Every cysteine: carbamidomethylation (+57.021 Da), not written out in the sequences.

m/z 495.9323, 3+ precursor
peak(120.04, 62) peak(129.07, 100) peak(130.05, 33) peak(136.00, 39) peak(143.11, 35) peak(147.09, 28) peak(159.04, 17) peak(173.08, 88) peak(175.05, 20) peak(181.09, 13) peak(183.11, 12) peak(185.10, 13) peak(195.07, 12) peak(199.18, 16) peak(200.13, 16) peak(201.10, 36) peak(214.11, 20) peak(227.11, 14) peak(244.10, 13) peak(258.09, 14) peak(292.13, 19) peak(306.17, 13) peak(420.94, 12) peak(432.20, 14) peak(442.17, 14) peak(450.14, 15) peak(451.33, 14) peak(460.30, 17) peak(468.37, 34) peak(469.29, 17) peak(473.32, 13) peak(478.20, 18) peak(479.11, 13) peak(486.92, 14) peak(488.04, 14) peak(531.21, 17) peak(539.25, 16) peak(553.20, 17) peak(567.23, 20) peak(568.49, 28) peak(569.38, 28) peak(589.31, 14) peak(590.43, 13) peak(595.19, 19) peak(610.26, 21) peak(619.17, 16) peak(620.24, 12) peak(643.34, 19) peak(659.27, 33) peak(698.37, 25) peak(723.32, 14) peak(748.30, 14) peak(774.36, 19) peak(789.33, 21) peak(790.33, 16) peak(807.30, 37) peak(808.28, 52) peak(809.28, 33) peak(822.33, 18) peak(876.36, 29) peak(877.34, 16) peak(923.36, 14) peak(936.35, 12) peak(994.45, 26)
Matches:
1) TVYQAAELALNHR (confident)
Monoisotopic mass: 1484.7736 Da; Explained intensity: 24%; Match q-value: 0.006
Peaks accounted for: y1 (175.05), y4 (539.25), y5 (610.26), y6 (723.32), y8 (923.36), y9 (994.45), y11^2 (643.34), b2 (201.10), b8 (876.36), b10^2 (531.21), a2 (173.08), immonium Y (136.00), b8 iso1 (877.34)

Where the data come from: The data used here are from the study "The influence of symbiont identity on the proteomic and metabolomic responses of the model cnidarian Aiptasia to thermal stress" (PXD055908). Taxon: Exaiptasia diaphana. Experimental condition: material: host tissue fraction (symbionts removed). The proteins had been digested by trypsin. The peptide ions were fragmented by HCD; the mass spectrometer was Orbitrap Fusion Lumos. Fragment tolerance: 0.5 m/z.